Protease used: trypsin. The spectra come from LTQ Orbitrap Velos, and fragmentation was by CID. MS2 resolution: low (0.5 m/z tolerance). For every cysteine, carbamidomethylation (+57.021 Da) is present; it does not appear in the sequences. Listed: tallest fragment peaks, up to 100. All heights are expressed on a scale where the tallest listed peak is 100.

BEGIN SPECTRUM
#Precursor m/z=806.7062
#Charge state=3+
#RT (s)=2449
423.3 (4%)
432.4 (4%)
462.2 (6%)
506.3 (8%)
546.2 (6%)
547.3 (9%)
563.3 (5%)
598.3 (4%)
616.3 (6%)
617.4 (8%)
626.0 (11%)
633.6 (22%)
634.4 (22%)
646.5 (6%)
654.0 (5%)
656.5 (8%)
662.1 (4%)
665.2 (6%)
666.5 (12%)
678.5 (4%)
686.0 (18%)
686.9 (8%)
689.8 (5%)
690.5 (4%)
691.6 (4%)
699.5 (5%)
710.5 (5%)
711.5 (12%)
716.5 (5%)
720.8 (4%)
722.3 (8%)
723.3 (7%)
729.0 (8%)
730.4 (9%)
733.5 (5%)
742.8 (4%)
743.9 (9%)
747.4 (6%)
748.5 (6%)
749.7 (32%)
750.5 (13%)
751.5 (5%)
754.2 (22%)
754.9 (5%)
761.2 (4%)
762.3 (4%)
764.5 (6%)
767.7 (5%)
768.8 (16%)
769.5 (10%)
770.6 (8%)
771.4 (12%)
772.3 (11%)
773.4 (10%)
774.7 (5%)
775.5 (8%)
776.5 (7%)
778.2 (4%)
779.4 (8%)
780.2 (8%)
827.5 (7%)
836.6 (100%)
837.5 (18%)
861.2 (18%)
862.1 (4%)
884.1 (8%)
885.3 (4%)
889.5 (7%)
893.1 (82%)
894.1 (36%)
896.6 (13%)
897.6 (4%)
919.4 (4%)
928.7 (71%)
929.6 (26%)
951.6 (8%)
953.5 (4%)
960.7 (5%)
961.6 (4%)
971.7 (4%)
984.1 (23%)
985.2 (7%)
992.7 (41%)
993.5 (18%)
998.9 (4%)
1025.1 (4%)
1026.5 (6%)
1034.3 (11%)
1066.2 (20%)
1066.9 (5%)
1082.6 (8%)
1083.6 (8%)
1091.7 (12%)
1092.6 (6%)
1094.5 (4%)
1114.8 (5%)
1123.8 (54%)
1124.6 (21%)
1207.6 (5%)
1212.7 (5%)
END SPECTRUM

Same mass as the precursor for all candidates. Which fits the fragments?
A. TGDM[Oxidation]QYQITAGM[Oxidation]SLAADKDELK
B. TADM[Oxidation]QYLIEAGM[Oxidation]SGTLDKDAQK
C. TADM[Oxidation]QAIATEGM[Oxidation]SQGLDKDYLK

C, sequence TADM[Oxidation]QAIATEGM[Oxidation]SQGLDKDYLK.

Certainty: almost certain
Peaks accounted for: 836.6: y15++ | 893.1: y16++ | 928.7: y17++ | 1123.8: y20++ | 992.7: y18++ | 749.7: y20+++ | 1066.2: y19++ | 686.0: y12++ | 666.5: y5 | 730.4: b7-NH3 | 884.1: y16-H2O++ | 951.6: y8 | 747.4: b7 | 563.3: b5 | 423.3: y3